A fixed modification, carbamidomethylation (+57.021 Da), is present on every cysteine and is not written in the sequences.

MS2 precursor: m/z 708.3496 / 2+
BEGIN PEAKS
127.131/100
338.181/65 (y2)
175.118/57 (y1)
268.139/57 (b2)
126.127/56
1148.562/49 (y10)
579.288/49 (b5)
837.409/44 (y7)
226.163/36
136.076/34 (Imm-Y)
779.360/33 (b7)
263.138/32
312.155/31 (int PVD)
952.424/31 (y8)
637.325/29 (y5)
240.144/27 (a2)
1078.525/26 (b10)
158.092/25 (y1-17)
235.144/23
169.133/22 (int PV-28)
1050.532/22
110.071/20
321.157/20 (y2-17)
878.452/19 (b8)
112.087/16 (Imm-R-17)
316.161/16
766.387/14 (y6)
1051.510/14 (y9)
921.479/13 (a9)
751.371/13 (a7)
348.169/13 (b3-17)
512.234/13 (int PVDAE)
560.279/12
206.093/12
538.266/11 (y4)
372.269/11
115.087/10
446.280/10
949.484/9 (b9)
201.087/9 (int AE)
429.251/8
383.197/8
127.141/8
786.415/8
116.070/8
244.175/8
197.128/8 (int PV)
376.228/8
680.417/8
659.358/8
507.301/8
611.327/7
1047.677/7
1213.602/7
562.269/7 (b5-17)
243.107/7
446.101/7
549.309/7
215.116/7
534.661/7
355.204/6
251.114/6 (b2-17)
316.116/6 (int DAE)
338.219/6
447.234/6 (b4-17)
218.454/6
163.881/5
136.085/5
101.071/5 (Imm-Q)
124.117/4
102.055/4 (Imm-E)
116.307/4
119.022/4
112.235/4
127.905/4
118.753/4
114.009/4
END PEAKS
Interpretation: [Gln->pyro-Glu]-QRPVDAEVAEYR (firm)
Modified residues: cyclisation to pyroglutamate on the N-terminus
Calculated mass: 1414.6841 Da
Precursor error: +0.4 ppm
Backbone bonds with an ion: 10 of 11
Source protein: TetR family transcriptional regulator (KCV87_30235, A0AA45R3I4)
Residues: 106-117
Species: Actinosynnema pretiosum
Order taken from the database: Q1-R2

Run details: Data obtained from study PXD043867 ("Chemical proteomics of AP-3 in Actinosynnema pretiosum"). Sample origin: Actinosynnema pretiosum. The digestion used trypsin. Mass spectrometer: Orbitrap Fusion Lumos. Fragmentation method: HCD.